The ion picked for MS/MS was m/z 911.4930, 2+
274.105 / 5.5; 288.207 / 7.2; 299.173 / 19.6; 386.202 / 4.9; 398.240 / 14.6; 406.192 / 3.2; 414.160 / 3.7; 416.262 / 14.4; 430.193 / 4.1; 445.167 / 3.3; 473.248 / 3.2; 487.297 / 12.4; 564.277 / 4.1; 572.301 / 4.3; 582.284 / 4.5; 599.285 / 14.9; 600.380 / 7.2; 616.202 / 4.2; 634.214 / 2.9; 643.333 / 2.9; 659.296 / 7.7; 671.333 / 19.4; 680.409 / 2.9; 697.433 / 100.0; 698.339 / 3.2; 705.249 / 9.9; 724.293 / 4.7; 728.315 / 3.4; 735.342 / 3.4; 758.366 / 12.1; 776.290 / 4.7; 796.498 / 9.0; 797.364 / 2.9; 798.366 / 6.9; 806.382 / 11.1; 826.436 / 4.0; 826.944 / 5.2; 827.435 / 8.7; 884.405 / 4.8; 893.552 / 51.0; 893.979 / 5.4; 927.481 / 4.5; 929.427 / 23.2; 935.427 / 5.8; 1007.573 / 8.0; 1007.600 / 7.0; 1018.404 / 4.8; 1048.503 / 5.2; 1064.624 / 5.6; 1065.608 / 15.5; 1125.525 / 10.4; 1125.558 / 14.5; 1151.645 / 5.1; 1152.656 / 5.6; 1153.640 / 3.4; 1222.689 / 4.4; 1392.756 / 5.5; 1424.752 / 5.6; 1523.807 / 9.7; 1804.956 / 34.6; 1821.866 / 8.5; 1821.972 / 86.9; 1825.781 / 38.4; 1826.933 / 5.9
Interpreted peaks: 288.21: y2, 416.26: y3, 487.30: y4, 600.38: y5, 697.43: y6, 796.50: y7, 893.55: y8, 1007.60: y9, 1064.62: y10, 1151.65: y11, 1222.69: y12, 1424.75: y14, 1523.81: y15, 826.44: y16++, 299.17: b3, 398.24: b4, 671.33: b7, 758.37: b8, 929.43: b10, 1125.56: b12, 680.41: y6-NH3, 582.28: b6-H2O, 797.36: b9-H2O, 798.37: b9-NH3, 1821.97: prec, 274.11: internal SDA, 430.19: internal QVSD, 826.94: y16++ 13C, 1152.66: y11 13C
Matches:
1. GIQVSDASGNPVPLAQLR 99%
Modified residues: none
Molecular formula: C78H132N24O26
Error: -1.7 ppm
Matched intensity: 64%
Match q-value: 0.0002
Protein match: Outer membrane autotransporter barrel domain protein (Amuc_0687, B2UPY9)
Location: 595-612
Organism: Akkermansia muciniphila

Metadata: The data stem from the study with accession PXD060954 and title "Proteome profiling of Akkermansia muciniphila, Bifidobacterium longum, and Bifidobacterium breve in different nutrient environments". The analysed material came from Akkermansia muciniphila ATCC BAA-835. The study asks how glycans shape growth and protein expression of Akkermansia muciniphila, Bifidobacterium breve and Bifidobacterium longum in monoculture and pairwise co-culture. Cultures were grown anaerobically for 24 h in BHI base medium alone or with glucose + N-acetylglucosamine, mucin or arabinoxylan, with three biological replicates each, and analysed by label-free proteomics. Digestion: trypsin. MS used: timsTOF Pro.